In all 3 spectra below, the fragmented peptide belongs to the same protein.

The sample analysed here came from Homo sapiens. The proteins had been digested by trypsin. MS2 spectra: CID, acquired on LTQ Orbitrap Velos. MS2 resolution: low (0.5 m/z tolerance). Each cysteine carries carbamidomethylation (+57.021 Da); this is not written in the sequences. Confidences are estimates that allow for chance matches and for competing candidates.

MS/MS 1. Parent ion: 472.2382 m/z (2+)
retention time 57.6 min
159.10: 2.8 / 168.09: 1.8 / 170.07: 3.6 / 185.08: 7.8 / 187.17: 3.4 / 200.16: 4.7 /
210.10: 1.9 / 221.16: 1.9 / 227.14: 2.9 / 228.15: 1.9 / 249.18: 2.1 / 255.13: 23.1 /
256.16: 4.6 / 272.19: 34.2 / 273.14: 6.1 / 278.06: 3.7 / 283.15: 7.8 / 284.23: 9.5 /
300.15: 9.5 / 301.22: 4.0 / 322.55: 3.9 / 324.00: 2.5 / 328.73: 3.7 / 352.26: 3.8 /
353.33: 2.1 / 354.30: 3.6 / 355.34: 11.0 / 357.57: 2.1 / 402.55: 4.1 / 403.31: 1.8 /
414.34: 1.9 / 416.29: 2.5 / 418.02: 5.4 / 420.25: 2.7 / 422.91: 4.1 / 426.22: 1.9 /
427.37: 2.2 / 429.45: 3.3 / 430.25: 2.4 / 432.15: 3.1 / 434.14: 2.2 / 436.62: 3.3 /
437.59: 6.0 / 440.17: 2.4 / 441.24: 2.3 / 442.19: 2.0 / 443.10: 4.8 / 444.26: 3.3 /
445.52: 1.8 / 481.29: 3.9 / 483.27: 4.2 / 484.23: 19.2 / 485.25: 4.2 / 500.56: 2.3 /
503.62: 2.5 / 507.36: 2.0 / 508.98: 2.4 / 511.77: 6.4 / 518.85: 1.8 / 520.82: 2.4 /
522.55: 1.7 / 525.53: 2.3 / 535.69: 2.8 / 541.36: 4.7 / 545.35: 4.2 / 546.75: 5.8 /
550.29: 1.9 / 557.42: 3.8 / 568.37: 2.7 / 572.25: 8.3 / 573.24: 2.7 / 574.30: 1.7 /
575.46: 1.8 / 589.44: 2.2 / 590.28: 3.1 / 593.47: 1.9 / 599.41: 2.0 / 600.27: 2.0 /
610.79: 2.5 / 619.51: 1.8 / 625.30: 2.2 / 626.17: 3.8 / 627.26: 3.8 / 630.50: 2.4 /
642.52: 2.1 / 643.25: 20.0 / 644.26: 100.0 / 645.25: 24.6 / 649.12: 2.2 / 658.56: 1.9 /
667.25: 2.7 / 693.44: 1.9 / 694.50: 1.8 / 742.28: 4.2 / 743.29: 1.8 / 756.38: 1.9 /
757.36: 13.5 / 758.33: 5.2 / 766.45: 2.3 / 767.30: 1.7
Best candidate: WLCEAVR[Label:13C(6)15N(4)] - 0.99
Labelled peaks: y1 at 185.08 | a2 at 272.19 | y2 at 284.23 | b2 at 300.15 | y3 at 355.34 | a3 at 432.15 | y4 at 484.23 | y4 isotope at 485.25 | b5-NH3 at 643.25 | y5 at 644.26 | y5 isotope at 645.25 | y6 at 757.36 | y6 isotope at 758.33

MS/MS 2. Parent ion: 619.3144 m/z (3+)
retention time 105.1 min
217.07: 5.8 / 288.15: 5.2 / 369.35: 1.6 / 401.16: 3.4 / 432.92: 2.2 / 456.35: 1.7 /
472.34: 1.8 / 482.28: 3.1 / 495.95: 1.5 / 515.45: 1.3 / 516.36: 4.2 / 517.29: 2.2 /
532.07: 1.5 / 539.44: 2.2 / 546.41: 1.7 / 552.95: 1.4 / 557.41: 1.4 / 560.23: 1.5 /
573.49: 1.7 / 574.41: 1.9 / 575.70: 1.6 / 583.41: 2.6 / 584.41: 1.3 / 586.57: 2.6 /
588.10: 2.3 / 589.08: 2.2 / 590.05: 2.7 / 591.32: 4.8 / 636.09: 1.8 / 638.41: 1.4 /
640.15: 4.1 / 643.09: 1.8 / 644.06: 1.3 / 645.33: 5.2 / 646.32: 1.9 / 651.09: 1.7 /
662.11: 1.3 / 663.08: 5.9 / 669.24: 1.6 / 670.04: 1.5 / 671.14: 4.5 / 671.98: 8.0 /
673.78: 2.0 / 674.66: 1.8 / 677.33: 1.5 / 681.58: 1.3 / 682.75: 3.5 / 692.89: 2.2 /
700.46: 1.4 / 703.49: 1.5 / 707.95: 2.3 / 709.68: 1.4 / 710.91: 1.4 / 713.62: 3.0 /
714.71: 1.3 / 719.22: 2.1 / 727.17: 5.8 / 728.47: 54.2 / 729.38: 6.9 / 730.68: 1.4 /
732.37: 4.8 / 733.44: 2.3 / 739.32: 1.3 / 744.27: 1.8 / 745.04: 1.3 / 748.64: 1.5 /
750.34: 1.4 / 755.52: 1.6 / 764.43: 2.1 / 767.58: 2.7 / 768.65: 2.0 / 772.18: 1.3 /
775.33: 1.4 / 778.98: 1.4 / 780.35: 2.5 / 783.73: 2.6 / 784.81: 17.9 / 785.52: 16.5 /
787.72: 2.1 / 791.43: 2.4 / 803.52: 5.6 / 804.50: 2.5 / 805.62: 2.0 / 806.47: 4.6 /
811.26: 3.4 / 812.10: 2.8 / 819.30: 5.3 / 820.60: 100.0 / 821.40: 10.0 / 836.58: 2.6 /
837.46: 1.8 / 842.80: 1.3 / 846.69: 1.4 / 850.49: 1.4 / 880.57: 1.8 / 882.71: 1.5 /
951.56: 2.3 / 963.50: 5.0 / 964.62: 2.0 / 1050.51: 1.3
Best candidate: SEAIIEHLCASEFALR[Label:13C(6)15N(4)] - 0.99
Labelled peaks: b2 at 217.07 | b3 at 288.15 | b4 at 401.16 | y8^2+ at 482.28 | y4 at 516.36 | y5 at 645.33 | y5 isotope at 646.32 | y11^2+ at 671.98 | y12^2+ at 728.47 | y6 at 732.37 | y6 isotope at 733.44 | b7 at 780.35 | y13^2+ at 784.81 | y7 at 803.52 | y7 isotope at 804.50 | y14^2+ at 820.60 | b15^2+ at 836.58 | y8 at 963.50 | y8 isotope at 964.62

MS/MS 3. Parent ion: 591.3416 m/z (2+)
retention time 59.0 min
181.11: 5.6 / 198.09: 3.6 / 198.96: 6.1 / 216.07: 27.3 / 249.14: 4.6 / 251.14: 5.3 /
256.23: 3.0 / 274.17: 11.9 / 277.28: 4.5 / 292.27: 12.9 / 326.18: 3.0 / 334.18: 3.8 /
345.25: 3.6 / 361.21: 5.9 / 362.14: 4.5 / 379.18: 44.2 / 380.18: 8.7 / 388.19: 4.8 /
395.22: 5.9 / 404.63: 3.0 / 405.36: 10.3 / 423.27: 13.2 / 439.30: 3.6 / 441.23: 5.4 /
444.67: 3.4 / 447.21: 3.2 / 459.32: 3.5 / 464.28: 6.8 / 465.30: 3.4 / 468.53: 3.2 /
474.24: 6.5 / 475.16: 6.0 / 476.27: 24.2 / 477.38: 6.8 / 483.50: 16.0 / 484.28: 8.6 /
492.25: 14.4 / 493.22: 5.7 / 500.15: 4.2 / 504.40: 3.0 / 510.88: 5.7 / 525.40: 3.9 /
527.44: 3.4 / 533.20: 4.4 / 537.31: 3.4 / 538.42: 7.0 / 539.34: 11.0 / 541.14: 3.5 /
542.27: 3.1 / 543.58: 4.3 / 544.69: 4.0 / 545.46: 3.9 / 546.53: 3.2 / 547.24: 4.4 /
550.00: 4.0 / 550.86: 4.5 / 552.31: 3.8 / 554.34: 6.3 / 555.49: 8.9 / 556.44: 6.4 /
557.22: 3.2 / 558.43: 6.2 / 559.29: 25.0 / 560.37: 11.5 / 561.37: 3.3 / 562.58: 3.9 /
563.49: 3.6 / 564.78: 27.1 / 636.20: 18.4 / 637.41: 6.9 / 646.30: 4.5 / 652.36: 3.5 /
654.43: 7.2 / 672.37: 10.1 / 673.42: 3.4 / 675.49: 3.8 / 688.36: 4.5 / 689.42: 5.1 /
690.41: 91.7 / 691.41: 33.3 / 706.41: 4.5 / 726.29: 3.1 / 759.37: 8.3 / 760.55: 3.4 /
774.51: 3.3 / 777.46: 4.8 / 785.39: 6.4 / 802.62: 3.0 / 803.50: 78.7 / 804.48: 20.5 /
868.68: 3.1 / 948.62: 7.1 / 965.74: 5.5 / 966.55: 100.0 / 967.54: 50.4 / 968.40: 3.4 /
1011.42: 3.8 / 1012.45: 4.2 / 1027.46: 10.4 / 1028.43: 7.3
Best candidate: SQYLLTAIHK[Label:13C(6)15N(2)] - 0.99
Labelled peaks: b2-H2O at 198.09 | b2-NH3 at 198.96 | b2 at 216.07 | y2-H2O at 274.17 | y2 at 292.27 | b3-H2O at 361.21 | b3 at 379.18 | b3 isotope at 380.18 | y3-NH3 at 388.19 | y3 at 405.36 | a4 at 464.28 | b4-H2O at 474.24 | y4 at 476.27 | y4 isotope at 477.38 | b4 at 492.25 | b4 isotope at 493.22 | y5-H2O at 559.29 | y5-H2O isotope at 560.37 | y6-H2O at 672.37 | b6-H2O at 688.36 | b6-NH3 at 689.42 | y6 at 690.41 | y6 isotope at 691.41 | b6 at 706.41 | b7-H2O at 759.37 | b7-H2O isotope at 760.55 | b7 at 777.46 | y7 at 803.50 | y7 isotope at 804.48 | y8-H2O at 948.62 | y8 at 966.55 | y8 isotope at 967.54 | b9 at 1027.46 | b9 isotope at 1028.43

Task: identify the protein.
Secreted frizzled-related protein 1 (SFRP1, Q8N474).

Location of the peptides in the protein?
WLCEAVR (131-137), SEAIIEHLCASEFALR (195-210), SQYLLTAIHK (277-286).

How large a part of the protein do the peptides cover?
covered=33; length=314 residues; coverage=11%